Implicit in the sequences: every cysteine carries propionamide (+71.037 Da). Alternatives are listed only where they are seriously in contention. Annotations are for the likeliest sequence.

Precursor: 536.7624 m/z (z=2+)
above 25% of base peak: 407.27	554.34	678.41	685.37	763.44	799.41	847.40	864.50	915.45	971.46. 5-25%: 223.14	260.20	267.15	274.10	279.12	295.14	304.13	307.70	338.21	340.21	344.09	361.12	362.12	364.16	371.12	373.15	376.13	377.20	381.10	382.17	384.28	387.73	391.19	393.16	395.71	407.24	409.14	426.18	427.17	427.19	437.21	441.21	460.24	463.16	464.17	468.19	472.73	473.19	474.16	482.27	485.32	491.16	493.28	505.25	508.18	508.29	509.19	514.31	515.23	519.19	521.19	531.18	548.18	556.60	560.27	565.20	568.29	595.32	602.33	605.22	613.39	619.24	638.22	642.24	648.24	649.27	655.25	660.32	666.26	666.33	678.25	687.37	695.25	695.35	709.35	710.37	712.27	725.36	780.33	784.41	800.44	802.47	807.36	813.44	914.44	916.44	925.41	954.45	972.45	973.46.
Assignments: 971.46 [y8], 685.37 [y5], 554.34 [y4], 407.27 [y3], 799.41 [y6], 914.44 [y7], 371.12 [b4-NH3], 361.12 [int. DNM], 519.19 [b5], 274.10 [b3], 666.26 [b6], 260.20 [y2], 648.24 [b6-H2O], 954.45 [y8-NH3]
Leading candidate: TGDNMFFIK
Certainty: near certain
Matched intensity: 29%; Cleavages seen: 7 of 8; Protein: Oxidation resistance protein 1 (OXR1, Q8N573); Taxon: Homo sapiens; Neutral mass: 1071.510 Da; Residues whose order the peaks leave open: I8-K9

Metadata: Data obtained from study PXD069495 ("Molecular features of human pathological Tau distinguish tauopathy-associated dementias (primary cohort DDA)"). Organism: Homo sapiens. Sample conditions: material: cerebral cortex; clinical group: Alzheimer disease; extract: sarkosyl-insoluble fraction. Protease used: trypsin. Source instrument: timsTOF Pro.